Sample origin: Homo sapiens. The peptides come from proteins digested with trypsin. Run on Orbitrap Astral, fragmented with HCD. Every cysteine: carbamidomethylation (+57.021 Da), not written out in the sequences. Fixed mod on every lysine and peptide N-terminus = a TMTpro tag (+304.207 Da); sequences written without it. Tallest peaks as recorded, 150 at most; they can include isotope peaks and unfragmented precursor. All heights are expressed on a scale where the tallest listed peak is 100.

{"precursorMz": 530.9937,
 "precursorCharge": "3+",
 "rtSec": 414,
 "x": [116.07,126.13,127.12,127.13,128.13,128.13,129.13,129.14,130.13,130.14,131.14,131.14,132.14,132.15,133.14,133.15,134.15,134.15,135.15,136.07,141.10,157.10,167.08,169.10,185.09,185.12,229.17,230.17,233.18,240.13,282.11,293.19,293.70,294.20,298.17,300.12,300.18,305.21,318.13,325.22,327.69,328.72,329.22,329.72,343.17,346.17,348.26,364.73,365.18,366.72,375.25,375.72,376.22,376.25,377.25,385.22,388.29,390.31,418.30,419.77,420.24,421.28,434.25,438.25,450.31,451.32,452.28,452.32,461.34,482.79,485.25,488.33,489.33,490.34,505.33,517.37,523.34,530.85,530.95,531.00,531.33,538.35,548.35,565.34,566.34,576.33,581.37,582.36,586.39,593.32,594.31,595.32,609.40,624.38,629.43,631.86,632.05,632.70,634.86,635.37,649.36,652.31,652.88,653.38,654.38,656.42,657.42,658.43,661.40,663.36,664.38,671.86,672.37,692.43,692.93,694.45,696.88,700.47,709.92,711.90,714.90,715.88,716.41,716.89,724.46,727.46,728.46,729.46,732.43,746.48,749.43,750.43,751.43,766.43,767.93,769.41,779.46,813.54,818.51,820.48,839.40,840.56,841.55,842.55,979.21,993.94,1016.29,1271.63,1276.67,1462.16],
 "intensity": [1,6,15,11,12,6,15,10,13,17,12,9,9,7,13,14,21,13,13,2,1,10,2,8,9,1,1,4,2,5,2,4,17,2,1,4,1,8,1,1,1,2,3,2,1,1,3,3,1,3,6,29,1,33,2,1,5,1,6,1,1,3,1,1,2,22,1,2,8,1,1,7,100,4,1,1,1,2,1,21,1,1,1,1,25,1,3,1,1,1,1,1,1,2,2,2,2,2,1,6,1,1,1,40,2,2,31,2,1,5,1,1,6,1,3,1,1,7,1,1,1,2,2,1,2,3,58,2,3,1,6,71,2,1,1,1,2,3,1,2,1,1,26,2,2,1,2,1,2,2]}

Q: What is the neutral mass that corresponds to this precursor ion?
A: First m/z − 1.00728, then × 3: 1589.959 Da.

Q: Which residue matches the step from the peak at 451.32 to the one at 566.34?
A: The peaks are 115.02 apart, matching aspartate (D) with residue mass 115.03.

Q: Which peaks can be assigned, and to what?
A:
451.32	y(1)+ +K
566.34	y(2)+ +D
653.38	y(3)+ +S
750.43	y(4)+ +P
375.72	y(4)++
376.25	b(1)+ +A
489.33	b(2)+ +I
586.39	b(3)+ +P
657.42	b(4)+ +A
728.46	b(5)+ +A
841.55	b(6)+ +L
366.72	y(4)-H2O++
348.26	a(1)+
461.34	a(2)+
629.43	a(4)+
700.47	a(5)+
813.54	a(6)+
531.00	parent+++
141.10	int PA-CO
157.10	int PS-CO
167.08	int PS-H2O
169.10	int PA
185.09	int PS
240.13	int PAA
298.17	int LPS
300.12	int PSD
305.21	whole tag
126.13	reporter
127.12	reporter
127.13	reporter
128.13	reporter
128.13	reporter
129.13	reporter
129.14	reporter
130.13	reporter
130.14	reporter
131.14	reporter
131.14	reporter
132.14	reporter
132.15	reporter
133.14	reporter
133.15	reporter
134.15	reporter
134.15	reporter
135.15	reporter
376.22	y(4)++ 13C
377.25	b(1)+ 13C
452.32	y(1)+ 13C
490.34	b(2)+ 13C
531.33	parent+++ 13C
654.38	y(3)+ 13C
658.43	b(4)+ 13C
729.46	b(5)+ 13C
751.43	y(4)+ 13C
842.55	b(6)+ 13C

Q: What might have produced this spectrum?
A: AIPAALPSDK (99%)

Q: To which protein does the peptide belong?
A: Sterol 26-hydroxylase, mitochondrial (CYP27A1, Q02318), residues 30 to 39.

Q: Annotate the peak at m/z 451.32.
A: m/z 451.32 is y(1)+: the last residue (K), charge 1+.